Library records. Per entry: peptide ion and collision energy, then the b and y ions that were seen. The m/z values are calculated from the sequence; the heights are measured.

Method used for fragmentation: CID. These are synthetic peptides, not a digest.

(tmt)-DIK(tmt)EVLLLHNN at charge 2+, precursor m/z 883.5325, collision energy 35
	345.197:23% "b(1)"
	384.163:22% "y(3)"
	458.281:8% "b(2)"
	476.267:1% "y(8)++"
	497.247:8% "y(4)"
	522.329:11% "b(5)++"
	578.871:28% "b(6)++"
	610.331:10% "y(5)"
	635.413:81% "b(7)++"
	654.896:5% "y(9)++"
	691.955:100% "b(8)++"
	711.438:15% "y(10)++"
	723.415:8% "y(6)"
	760.484:50% "b(9)++"
	815.539:15% "b(3)"
	817.506:77% "b(10)++"
	822.483:13% "y(7)"
	944.582:15% "b(4)"
	951.526:4% "y(8)"
	1043.650:23% "b(5)"
	1156.734:38% "b(6)"
	1269.818:55% "b(7)"
	1308.784:4% "y(9)"
	1382.902:71% "b(8)"
	1421.868:15% "y(10)"
	1519.961:2% "b(9)"

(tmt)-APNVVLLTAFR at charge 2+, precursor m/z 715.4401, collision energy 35
	301.207:22% "b(1)"
	393.224:1% "y(3)"
	494.272:3% "y(4)"
	512.303:4% "b(3)"
	565.340:1% "y(10)++"
	607.356:6% "y(5)"
	611.371:21% "b(4)"
	720.440:5% "y(6)"
	819.509:11% "y(7)"
	823.524:15% "b(6)"
	918.577:4% "y(8)"
	936.608:9% "b(7)"
	1032.620:3% "y(9)"
	1037.656:5% "b(8)"
	1108.693:3% "b(9)"
	1129.673:100% "y(10)"
	1255.761:4% "b(10)"

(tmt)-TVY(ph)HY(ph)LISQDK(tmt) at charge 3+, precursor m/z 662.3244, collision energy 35
	310.184:2% "y(3)++"
	331.218:4% "b(1)"
	353.700:3% "y(4)++"
	376.276:57% "y(1)"
	405.691:12% "b(4)++"
	410.242:2% "y(5)++"
	430.286:5% "b(2)"
	466.784:2% "y(6)++"
	491.303:38% "y(2)"
	527.206:64% "b(5)++"
	583.748:80% "b(6)++"
	588.299:8% "y(7)++"
	619.361:46% "y(3)"
	640.290:68% "b(7)++"
	656.829:5% "y(8)++"
	673.316:3% "b(3)"
	683.806:9% "b(8)++"
	706.393:100% "y(4)"
	747.835:12% "b(9)++"
	778.343:5% "y(9)++"
	805.349:23% "b(10)++"
	810.375:6% "b(4)"
	819.477:33% "y(5)"
	827.878:4% "y(10)++"
	932.561:11% "y(6)"
	1053.405:5% "b(5)"
	1166.489:18% "b(6)"
	1175.591:2% "y(7)"
	1279.573:2% "b(7)"